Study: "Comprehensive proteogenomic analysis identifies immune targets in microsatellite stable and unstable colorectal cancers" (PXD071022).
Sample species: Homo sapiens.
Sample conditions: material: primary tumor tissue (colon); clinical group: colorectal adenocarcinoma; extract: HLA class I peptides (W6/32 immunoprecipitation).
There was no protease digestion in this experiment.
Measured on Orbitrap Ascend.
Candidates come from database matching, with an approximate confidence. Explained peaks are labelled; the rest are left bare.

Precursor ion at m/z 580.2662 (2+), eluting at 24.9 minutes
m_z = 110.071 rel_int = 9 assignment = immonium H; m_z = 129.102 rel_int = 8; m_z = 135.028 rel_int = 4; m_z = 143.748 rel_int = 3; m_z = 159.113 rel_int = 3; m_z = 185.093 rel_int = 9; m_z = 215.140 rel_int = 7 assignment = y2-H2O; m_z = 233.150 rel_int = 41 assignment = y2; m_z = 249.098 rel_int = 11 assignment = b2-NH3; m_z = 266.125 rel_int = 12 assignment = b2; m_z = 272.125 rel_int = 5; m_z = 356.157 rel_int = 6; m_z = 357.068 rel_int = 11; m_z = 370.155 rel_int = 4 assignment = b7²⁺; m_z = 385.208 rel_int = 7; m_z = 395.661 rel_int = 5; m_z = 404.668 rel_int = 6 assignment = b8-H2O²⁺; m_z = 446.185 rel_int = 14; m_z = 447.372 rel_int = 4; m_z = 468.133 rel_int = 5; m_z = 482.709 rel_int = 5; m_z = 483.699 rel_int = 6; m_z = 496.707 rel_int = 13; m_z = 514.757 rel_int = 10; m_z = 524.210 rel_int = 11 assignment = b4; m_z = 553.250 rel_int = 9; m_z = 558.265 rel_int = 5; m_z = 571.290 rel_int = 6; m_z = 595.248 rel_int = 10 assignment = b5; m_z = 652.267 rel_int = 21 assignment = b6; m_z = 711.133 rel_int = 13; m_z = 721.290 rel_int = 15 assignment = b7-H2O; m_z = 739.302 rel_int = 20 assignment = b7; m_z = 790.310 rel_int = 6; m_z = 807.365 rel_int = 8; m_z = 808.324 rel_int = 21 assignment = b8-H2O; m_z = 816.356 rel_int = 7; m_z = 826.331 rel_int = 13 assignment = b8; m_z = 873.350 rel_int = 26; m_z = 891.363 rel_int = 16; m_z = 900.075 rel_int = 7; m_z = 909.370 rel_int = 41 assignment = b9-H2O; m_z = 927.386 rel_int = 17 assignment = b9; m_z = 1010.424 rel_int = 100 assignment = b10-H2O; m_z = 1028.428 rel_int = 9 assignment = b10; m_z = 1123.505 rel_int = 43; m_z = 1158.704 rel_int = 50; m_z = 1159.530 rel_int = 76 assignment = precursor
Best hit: HQEEAGSSTTL
ID confidence: 0.99
Mods: none
Elemental formula: C46H74N14O21
Mass error: +2.2 ppm
Bonds covered: 8 of 10
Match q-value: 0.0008
Protein match: Matrix-remodeling-associated protein 5 (MXRA5, Q9NR99)
Position in protein: 1433-1443
Protein's organism: Homo sapiens
Measured neutral mass: 1158.518 Da